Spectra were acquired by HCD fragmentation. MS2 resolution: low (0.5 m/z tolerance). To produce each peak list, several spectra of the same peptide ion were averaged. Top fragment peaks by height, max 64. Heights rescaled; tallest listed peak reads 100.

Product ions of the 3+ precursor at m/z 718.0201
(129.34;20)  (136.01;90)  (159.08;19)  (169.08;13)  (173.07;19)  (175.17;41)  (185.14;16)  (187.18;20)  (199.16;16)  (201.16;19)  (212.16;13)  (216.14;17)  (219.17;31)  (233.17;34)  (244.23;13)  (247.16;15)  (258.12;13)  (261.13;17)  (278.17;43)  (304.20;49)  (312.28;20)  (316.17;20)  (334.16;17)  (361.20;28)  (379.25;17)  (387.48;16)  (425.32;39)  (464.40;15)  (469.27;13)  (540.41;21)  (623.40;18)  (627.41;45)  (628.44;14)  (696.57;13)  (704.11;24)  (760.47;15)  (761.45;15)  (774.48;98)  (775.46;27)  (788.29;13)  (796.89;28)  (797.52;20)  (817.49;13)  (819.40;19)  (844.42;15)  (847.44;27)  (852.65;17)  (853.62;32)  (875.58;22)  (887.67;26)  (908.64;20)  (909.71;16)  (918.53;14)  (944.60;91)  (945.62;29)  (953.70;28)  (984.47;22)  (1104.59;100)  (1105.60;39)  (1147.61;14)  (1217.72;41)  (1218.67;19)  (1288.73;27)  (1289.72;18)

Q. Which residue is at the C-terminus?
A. R (arginine).

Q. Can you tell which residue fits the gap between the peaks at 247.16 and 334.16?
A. The gap comes to 87.00. The residue that fits is serine (S), residue mass 87.03.

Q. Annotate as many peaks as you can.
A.
* 944.60 = y17-H2O++
* 136.01 = imm(Y)
* 304.20 = y2
* 175.17 = y1
* 853.62 = y15++
* 219.17 = a2
* 953.70 = y17++
* 796.89 = y14++
* 847.44 = y7
* 704.11 = y12++
* 984.47 = y8
* 316.17 = b3-H2O
* 312.28 = y5++
* 623.40 = y5
* 334.16 = b3
* 247.16 = b2
* 760.47 = y6
* 1147.61 = y9
* 817.49 = b8

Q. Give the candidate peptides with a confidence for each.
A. VFSLLSVASTYHSHGFDER - confident, 99%

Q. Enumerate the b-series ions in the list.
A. b2, b3 and b8.